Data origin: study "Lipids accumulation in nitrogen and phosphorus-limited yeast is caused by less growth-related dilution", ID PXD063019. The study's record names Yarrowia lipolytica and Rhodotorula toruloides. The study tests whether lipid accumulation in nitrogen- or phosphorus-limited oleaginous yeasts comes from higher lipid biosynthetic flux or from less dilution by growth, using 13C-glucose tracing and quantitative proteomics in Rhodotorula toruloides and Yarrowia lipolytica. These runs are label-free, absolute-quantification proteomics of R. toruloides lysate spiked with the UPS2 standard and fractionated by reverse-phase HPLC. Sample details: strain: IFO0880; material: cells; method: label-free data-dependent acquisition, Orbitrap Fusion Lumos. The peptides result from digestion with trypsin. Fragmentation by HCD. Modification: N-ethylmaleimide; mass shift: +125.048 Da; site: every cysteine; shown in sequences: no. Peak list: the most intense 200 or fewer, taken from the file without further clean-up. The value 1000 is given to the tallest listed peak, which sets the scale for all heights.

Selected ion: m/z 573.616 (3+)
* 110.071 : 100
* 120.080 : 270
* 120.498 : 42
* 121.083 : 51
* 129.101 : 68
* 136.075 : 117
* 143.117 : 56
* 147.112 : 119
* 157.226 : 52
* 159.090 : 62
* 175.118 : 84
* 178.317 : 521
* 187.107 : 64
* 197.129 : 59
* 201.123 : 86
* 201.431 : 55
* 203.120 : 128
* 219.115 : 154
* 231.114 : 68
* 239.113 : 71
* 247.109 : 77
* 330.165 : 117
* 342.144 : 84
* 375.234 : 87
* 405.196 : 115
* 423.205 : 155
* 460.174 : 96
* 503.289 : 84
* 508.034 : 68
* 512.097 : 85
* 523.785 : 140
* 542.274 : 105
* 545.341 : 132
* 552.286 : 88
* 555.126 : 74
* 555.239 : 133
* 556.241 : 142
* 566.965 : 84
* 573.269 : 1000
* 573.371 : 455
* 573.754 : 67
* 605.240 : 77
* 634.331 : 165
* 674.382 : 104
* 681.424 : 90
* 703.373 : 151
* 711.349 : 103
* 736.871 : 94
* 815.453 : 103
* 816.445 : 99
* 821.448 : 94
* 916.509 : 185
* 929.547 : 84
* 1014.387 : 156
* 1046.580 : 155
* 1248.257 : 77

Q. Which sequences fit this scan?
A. M[Oxidation]VMGHTPQFEGILSR (0.90); or MVM[Oxidation]GHTPQFEGILSR (0.05)

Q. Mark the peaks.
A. 175.118 [y1 +R] | 375.234 [y3 +LS] | 545.341 [y5 +GI] | 674.382 [y6 +E] | 821.448 [y7 +F] | 523.785 [y9^2 +PQ] | 736.871 [y13^2] | 247.109 [b2 +M[Oxidation]V] | 634.331 [y11-NH3^2] | 219.115 [a2] | 552.286 [prec-CH4SO^3] | 110.071 [immonium H] | 120.080 [immonium F] | 121.083 [immonium F iso1]